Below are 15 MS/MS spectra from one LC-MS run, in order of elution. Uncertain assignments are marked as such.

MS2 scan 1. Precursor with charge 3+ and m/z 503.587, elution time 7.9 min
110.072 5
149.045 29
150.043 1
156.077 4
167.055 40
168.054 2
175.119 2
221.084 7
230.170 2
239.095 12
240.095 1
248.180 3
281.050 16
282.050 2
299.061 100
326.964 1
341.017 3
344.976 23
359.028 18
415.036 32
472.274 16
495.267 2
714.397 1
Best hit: [TMT6plex]-ALNEGHTHYTH
Assignment confidence: toss-up
Competing matches: nothing close
Identified fragments:
110.072 5 imm. H
149.045 29 none
150.043 1 none
156.077 4 y1
167.055 40 none
168.054 2 none
175.119 2 none
221.084 7 none
230.170 2 tag ion
239.095 12 none
240.095 1 none
248.180 3 none
281.050 16 none
282.050 2 none
299.061 100 none
326.964 1 none
341.017 3 none
344.976 23 none
359.028 18 none
415.036 32 none
472.274 16 none
495.267 2 none
714.397 1 b5

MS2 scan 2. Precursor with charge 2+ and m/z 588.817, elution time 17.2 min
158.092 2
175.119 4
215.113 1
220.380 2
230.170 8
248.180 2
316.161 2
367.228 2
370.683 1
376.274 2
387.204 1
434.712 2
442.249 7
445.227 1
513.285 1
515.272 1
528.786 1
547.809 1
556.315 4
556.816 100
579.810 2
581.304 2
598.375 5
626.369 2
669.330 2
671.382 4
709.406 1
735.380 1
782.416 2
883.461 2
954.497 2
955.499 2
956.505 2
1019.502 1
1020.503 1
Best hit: [TMT6plex]-PDAIM[Oxidation]ATGR
Assignment confidence: likely
Competing matches: nothing close
Identified fragments:
158.092 2 y1-NH3
175.119 4 y1
215.113 1 y2-NH3
220.380 2 none
230.170 8 tag ion
248.180 2 none
316.161 2 y3-NH3
367.228 2 none
370.683 1 none
376.274 2 none
387.204 1 none
434.712 2 none
442.249 7 b2
445.227 1 none
513.285 1 b3
515.272 1 none
528.786 1 none
547.809 1 none
556.315 4 none
556.816 100 precursor-CH4SO(2+)
579.810 2 precursor-H2O(2+)
581.304 2 none
598.375 5 a4
626.369 2 b4
669.330 2 none
671.382 4 y7-CH4SO
709.406 1 b5-CH4SO
735.380 1 y7
782.416 2 none
883.461 2 none
954.497 2 none
955.499 2 none
956.505 2 none
1019.502 1 none
1020.503 1 none

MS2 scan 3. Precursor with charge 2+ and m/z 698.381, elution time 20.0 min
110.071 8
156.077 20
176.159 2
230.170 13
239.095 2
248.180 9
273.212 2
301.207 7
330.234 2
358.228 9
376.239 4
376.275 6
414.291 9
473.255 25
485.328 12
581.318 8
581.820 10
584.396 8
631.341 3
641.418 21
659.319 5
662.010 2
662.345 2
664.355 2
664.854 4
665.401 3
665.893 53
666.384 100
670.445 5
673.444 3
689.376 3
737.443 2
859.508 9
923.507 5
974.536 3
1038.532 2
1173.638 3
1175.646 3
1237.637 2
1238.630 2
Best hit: [TMT6plex]-QN[Deamidated]ADM[Oxidation]LTK[TMT6plex]
Assignment confidence: near certain
Competing matches: nothing close
Calculated mass: 1394.7481 Da
Bonds covered: 4 of 7
Taxon: Oceanidesulfovibrio marinus
Stretches of unproven order: A3-D4, M5-T7
Identified fragments:
110.071 8 none
156.077 20 none
176.159 2 none
230.170 13 tag ion
239.095 2 none
248.180 9 none
273.212 2 none
301.207 7 none
330.234 2 a1
358.228 9 b1
376.239 4 none
376.275 6 y1
414.291 9 none
473.255 25 b2
485.328 12 none
581.318 8 none
581.820 10 none
584.396 8 none
631.341 3 none
641.418 21 none
659.319 5 b4
662.010 2 none
662.345 2 none
664.355 2 none
664.854 4 none
665.401 3 none
665.893 53 none
666.384 100 precursor-CH4SO(2+)
670.445 5 none
673.444 3 y4-CH4SO
689.376 3 precursor-H2O(2+)
737.443 2 y4
859.508 9 y6-CH4SO
923.507 5 y6
974.536 3 y7-CH4SO
1038.532 2 y7
1173.638 3 none
1175.646 3 none
1237.637 2 none
1238.630 2 none

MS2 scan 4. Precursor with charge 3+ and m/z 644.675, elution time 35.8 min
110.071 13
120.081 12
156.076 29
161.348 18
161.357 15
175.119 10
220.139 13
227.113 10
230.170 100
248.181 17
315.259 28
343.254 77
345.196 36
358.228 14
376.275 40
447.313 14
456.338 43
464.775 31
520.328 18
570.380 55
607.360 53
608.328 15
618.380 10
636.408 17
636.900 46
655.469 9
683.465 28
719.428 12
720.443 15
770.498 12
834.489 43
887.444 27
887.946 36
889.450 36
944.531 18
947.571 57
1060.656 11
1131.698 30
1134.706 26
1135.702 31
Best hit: [TMT6plex]-AESAESAEFQALAK[TMT6plex] + a sodium ion in place of a proton (+21.982 Da) (site open)
Assignment confidence: long shot
Competing matches: nothing close
Identified fragments:
110.071 13 none
120.081 12 imm. F
156.076 29 none
161.348 18 none
161.357 15 none
175.119 10 none
220.139 13 none
227.113 10 none
230.170 100 tag ion
248.181 17 none
315.259 28 none
343.254 77 none
345.196 36 none
358.228 14 none
376.275 40 y1
447.313 14 y2
456.338 43 none
464.775 31 none
520.328 18 none
570.380 55 none
607.360 53 none
608.328 15 y9(2+)
618.380 10 none
636.408 17 none
636.900 46 none
655.469 9 none
683.465 28 none
719.428 12 none
720.443 15 none
770.498 12 none
834.489 43 none
887.444 27 none
887.946 36 none
889.450 36 none
944.531 18 none
947.571 57 none
1060.656 11 none
1131.698 30 none
1134.706 26 none
1135.702 31 none

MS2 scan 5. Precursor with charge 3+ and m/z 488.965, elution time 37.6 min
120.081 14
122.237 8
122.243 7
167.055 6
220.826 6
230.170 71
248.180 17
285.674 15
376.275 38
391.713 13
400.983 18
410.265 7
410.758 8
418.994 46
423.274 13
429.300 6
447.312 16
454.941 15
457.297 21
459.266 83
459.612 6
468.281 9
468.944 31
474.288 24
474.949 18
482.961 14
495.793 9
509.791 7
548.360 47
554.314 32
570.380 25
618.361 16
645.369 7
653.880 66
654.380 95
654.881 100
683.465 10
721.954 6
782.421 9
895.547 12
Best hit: [TMT6plex]-GGIIIPDTAK[TMT6plex] + a sodium ion in place of a proton (+21.982 Da) (site open)
Assignment confidence: very likely
Competing matches: nothing close
Taxon: Oceanidesulfovibrio marinus
Identified fragments:
120.081 14 none
122.237 8 none
122.243 7 none
167.055 6 none
220.826 6 none
230.170 71 tag ion
248.180 17 none
285.674 15 none
376.275 38 y1
391.713 13 y5(2+)
400.983 18 none
410.265 7 none
410.758 8 none
418.994 46 none
423.274 13 none
429.300 6 a3
447.312 16 y2
454.941 15 none
457.297 21 b3
459.266 83 none
459.612 6 none
468.281 9 none
468.944 31 none
474.288 24 none
474.949 18 none
482.961 14 precursor-H2O(3+)
495.793 9 y7-H2O(2+)
509.791 7 none
548.360 47 y3
554.314 32 none
570.380 25 b4
618.361 16 none
645.369 7 none
653.880 66 none
654.380 95 none
654.881 100 none
683.465 10 b5
721.954 6 none
782.421 9 y5
895.547 12 none

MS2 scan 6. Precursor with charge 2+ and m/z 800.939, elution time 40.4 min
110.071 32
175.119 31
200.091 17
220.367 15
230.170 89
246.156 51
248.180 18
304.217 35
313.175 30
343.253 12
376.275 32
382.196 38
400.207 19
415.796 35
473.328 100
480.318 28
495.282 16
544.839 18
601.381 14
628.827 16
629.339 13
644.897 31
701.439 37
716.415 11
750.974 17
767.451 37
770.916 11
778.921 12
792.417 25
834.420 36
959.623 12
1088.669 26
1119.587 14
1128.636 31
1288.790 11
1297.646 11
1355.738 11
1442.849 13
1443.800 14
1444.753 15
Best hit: [TMT6plex]-GW[Dioxidation]ITDLTAHLGR
Assignment confidence: long shot
Competing matches: nothing close
Identified fragments:
110.071 32 imm. H
175.119 31 y1
200.091 17 none
220.367 15 none
230.170 89 tag ion
246.156 51 none
248.180 18 none
304.217 35 none
313.175 30 none
343.253 12 none
376.275 32 none
382.196 38 none
400.207 19 none
415.796 35 none
473.328 100 none
480.318 28 none
495.282 16 none
544.839 18 none
601.381 14 none
628.827 16 b9(2+)
629.339 13 none
644.897 31 none
701.439 37 none
716.415 11 none
750.974 17 none
767.451 37 y7
770.916 11 none
778.921 12 none
792.417 25 precursor-NH3(2+)
834.420 36 b5
959.623 12 none
1088.669 26 none
1119.587 14 b8
1128.636 31 none
1288.790 11 none
1297.646 11 y11-NH3
1355.738 11 none
1442.849 13 none
1443.800 14 none
1444.753 15 none

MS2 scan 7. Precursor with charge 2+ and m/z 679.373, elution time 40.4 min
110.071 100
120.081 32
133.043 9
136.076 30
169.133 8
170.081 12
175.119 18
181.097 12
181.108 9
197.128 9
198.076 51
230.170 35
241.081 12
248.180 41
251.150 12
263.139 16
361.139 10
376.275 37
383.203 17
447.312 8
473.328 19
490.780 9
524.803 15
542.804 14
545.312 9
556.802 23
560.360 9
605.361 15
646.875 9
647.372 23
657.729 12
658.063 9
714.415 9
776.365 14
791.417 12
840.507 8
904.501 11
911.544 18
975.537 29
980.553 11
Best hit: [TMT6plex]-TVDM[Oxidation]VLAHLN
Assignment confidence: near certain
Competing matches: nothing close
Calculated mass: 1356.7274 Da
Bonds covered: 5 of 9
Taxon: Oceanidesulfovibrio marinus
Stretches of unproven order: T1-D3, M4-V5, L9-N10
Identified fragments:
110.071 100 imm. H
120.081 32 none
133.043 9 none
136.076 30 none
169.133 8 none
170.081 12 none
175.119 18 none
181.097 12 none
181.108 9 none
197.128 9 none
198.076 51 none
230.170 35 tag ion
241.081 12 none
248.180 41 none
251.150 12 none
263.139 16 none
361.139 10 none
376.275 37 none
383.203 17 y3
447.312 8 none
473.328 19 none
490.780 9 none
524.803 15 none
542.804 14 none
545.312 9 b3
556.802 23 b8(2+)
560.360 9 none
605.361 15 none
646.875 9 none
647.372 23 precursor-CH4SO(2+)
657.729 12 none
658.063 9 none
714.415 9 none
776.365 14 none
791.417 12 b5
840.507 8 b6-CH4SO
904.501 11 b6
911.544 18 b7-CH4SO
975.537 29 b7
980.553 11 none

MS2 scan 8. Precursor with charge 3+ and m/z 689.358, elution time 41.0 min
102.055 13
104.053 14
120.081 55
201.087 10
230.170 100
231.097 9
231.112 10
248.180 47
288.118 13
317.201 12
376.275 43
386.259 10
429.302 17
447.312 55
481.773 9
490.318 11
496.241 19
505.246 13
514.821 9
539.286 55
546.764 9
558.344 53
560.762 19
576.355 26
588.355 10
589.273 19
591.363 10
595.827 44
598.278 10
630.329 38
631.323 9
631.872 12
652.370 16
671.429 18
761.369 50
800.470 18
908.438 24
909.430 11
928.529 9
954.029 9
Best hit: [TMT6plex]-SPSEMFTEGAEIE[Dehydrated]AK[TMT6plex]
Assignment confidence: likely
Competing matches: [TMT6plex]-SPSEMFT[Dehydrated]EGAEIEAK[TMT6plex], long shot
Identified fragments for the leading candidate:
102.055 13 imm. E
104.053 14 imm. M
120.081 55 imm. F
201.087 10 internal AE
230.170 100 tag ion
231.097 9 internal TE
231.112 10 none
248.180 47 none
288.118 13 internal TEG
317.201 12 b1
376.275 43 y1
386.259 10 a2
429.302 17 y2-H2O
447.312 55 y2
481.773 9 none
490.318 11 none
496.241 19 none
505.246 13 none
514.821 9 none
539.286 55 none
546.764 9 none
558.344 53 y3
560.762 19 none
576.355 26 none
588.355 10 none
589.273 19 none
591.363 10 none
595.827 44 none
598.278 10 none
630.329 38 b4
631.323 9 none
631.872 12 none
652.370 16 none
671.429 18 y4
761.369 50 b5
800.470 18 y5
908.438 24 b6
909.430 11 none
928.529 9 y7
954.029 9 none

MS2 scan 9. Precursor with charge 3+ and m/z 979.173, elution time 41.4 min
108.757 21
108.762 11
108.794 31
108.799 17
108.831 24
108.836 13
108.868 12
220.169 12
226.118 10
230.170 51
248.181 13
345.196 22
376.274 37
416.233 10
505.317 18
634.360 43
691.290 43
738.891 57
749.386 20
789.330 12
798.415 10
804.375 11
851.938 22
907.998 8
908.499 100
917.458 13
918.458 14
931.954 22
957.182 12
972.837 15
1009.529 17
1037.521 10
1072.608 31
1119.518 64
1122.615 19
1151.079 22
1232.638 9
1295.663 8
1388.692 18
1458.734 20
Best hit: [TMT6plex]-DAC[Carbamidomethyl]DLISDK[TMT6plex]PEC[Carbamidomethyl]PLIDEEK[TMT6plex] isolated at M+1
Assignment confidence: near certain
Competing matches: nothing close
Calculated mass: 2933.4971 Da
Bonds covered: 13 of 18
Taxon: Oceanidesulfovibrio marinus
Stretches of unproven order: C3-D4, S7-D8, P10-E11, P13-I15
Identified fragments:
108.757 21 none
108.762 11 none
108.794 31 none
108.799 17 none
108.831 24 none
108.836 13 none
108.868 12 none
220.169 12 none
226.118 10 none
230.170 51 tag ion
248.181 13 none
345.196 22 b1
376.274 37 y1
416.233 10 b2
505.317 18 y2
634.360 43 y3
691.290 43 b4
738.891 57 b9(2+)
749.386 20 y4
789.330 12 none
798.415 10 none
804.375 11 b5
851.938 22 b11(2+)
907.998 8 none
908.499 100 y11(2+)
917.458 13 b6
918.458 14 b6 13C
931.954 22 b12(2+)
957.182 12 none
972.837 15 precursor-H2O(3+)
1009.529 17 y13(2+)
1037.521 10 none
1072.608 31 y7
1119.518 64 b8
1122.615 19 y15(2+)
1151.079 22 b16(2+)
1232.638 9 y8
1295.663 8 y18(2+)
1388.692 18 none
1458.734 20 y10

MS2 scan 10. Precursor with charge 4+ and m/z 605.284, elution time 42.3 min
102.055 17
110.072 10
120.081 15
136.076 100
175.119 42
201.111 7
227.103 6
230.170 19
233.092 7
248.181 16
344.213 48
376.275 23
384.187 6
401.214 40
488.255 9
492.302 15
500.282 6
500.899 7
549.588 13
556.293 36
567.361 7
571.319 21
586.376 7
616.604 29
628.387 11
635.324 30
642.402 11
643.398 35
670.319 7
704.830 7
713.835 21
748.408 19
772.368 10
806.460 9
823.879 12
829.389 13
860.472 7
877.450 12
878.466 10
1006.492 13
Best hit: [TMT6plex]-NPDTDGYSAIQVGFDAVPER with a calcium ion in place of two protons (+37.947 Da); the site is not settled
Assignment confidence: very likely
Competing matches: nothing close
Taxon: Oceanidesulfovibrio marinus
Identified fragments:
102.055 17 imm. E
110.072 10 none
120.081 15 imm. F
136.076 100 imm. Y
175.119 42 y1
201.111 7 y3(2+)
227.103 6 internal PE
230.170 19 tag ion
233.092 7 none
248.181 16 none
344.213 48 b1
376.275 23 none
384.187 6 y3-NH3
401.214 40 y3
488.255 9 none
492.302 15 none
500.282 6 y4
500.899 7 none
549.588 13 none
556.293 36 b3
567.361 7 none
571.319 21 y5
586.376 7 none
616.604 29 none
628.387 11 none
635.324 30 none
642.402 11 none
643.398 35 none
670.319 7 y12(2+)
704.830 7 y13-H2O(2+)
713.835 21 y13(2+)
748.408 19 none
772.368 10 b5
806.460 9 none
823.879 12 y15(2+)
829.389 13 b6
860.472 7 none
877.450 12 none
878.466 10 none
1006.492 13 none

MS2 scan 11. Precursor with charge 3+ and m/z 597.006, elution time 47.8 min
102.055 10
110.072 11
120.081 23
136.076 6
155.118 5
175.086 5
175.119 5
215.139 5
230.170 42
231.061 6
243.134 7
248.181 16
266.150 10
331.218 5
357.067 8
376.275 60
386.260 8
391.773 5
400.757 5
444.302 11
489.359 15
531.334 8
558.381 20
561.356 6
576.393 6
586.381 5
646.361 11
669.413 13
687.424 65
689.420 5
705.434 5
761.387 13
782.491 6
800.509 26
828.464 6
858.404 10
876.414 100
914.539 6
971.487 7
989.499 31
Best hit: no confident match

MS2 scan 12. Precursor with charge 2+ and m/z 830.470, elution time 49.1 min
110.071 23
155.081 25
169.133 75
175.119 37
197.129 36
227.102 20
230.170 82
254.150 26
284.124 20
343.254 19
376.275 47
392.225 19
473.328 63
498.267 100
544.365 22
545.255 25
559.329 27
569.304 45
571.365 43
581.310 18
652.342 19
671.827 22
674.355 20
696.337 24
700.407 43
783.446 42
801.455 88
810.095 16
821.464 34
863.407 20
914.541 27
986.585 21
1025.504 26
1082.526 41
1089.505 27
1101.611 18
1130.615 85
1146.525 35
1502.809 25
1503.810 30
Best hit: not identified

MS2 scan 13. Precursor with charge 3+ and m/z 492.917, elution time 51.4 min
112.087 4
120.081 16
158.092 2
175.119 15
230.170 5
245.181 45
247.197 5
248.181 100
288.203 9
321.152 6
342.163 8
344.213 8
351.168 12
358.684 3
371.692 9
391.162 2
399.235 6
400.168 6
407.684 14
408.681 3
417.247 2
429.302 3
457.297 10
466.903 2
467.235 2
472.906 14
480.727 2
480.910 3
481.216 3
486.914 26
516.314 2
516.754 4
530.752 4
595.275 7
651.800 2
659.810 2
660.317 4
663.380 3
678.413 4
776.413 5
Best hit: [TMT6plex]-NIFGDFVEIR with a calcium ion in place of two protons (+37.947 Da) (unlocalised)
Assignment confidence: very likely
Competing matches: nothing close
Taxon: Oceanidesulfovibrio marinus
Identified fragments:
112.087 4 imm. R-NH3
120.081 16 imm. F
158.092 2 y1-NH3
175.119 15 y1
230.170 5 tag ion
245.181 45 none
247.197 5 none
248.181 100 none
288.203 9 y2
321.152 6 none
342.163 8 none
344.213 8 b1
351.168 12 none
358.684 3 none
371.692 9 none
391.162 2 none
399.235 6 y3-H2O
400.168 6 y6-NH3(2+)
407.684 14 none
408.681 3 y6(2+)
417.247 2 y3
429.302 3 a2
457.297 10 b2
466.903 2 none
467.235 2 none
472.906 14 none
480.727 2 none
480.910 3 none
481.216 3 none
486.914 26 precursor-H2O(3+)
516.314 2 y4
516.754 4 none
530.752 4 none
595.275 7 none
651.800 2 none
659.810 2 none
660.317 4 none
663.380 3 y5
678.413 4 none
776.413 5 none

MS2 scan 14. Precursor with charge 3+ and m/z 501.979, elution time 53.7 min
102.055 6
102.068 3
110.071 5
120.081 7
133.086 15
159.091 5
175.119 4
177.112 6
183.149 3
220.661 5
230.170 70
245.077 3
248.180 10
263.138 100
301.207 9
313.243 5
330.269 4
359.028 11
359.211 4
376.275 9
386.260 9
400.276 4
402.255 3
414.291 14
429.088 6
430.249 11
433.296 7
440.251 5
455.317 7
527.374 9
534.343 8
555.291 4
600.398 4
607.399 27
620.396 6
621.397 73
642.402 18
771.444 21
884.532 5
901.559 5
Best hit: [TMT6plex]-ALLDEIK[TMT6plex]PF
Assignment confidence: near certain
Competing matches: nothing close
Calculated mass: 1502.9114 Da
Bonds covered: 7 of 8
Stretches of unproven order: P8-F9
Identified fragments:
102.055 6 imm. E
102.068 3 none
110.071 5 none
120.081 7 imm. F
133.086 15 none
159.091 5 none
175.119 4 none
177.112 6 none
183.149 3 none
220.661 5 none
230.170 70 tag ion
245.077 3 internal DE
248.180 10 none
263.138 100 y2
301.207 9 b1
313.243 5 none
330.269 4 none
359.028 11 none
359.211 4 none
376.275 9 none
386.260 9 none
400.276 4 none
402.255 3 none
414.291 14 b2
429.088 6 none
430.249 11 none
433.296 7 none
440.251 5 none
455.317 7 internal K[TMT6plex]P
527.374 9 b3
534.343 8 none
555.291 4 none
600.398 4 none
607.399 27 none
620.396 6 y3
621.397 73 b7(2+)
642.402 18 b4
771.444 21 b5
884.532 5 b6
901.559 5 none

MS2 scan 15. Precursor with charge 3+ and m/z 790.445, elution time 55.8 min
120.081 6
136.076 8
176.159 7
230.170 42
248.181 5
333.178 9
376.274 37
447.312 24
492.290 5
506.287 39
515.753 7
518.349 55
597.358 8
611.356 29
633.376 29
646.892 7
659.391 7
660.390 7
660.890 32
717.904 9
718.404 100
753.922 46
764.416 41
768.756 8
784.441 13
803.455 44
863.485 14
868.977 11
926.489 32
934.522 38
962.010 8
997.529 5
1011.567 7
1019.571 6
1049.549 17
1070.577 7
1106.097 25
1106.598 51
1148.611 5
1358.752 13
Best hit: [TMT6plex]-CTGYK[TMT6plex]PLVDAVMDAAK[TMT6plex]
Assignment confidence: near certain
Competing matches: nothing close
Calculated mass: 2368.3103 Da
Bonds covered: 11 of 15
Stretches of unproven order: T2-K5, P6-L7
Identified fragments:
120.081 6 none
136.076 8 imm. Y
176.159 7 none
230.170 42 tag ion
248.181 5 none
333.178 9 b1
376.274 37 y1
447.312 24 y2
492.290 5 none
506.287 39 b5(2+)
515.753 7 none
518.349 55 y3
597.358 8 none
611.356 29 b7(2+)
633.376 29 y4
646.892 7 none
659.391 7 none
660.390 7 none
660.890 32 b8(2+)
717.904 9 none
718.404 100 b9(2+)
753.922 46 b10(2+)
764.416 41 y5
768.756 8 none
784.441 13 precursor-H2O(3+)
803.455 44 b11(2+)
863.485 14 y6
868.977 11 b12(2+)
926.489 32 b13(2+)
934.522 38 y7
962.010 8 b14(2+)
997.529 5 b15(2+)
1011.567 7 b5
1019.571 6 none
1049.549 17 y8
1070.577 7 none
1106.097 25 none
1106.598 51 none
1148.611 5 y9
1358.752 13 y11

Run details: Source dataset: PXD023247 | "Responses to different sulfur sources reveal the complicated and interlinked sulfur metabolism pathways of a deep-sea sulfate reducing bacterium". organism=Oceanidesulfovibrio marinus. Recorded for this sample: run type: fraction series; strain: CS1; material: cells. Digestion: trypsin. Fragmentation was carried out by HCD, with Q Exactive Plus as the instrument.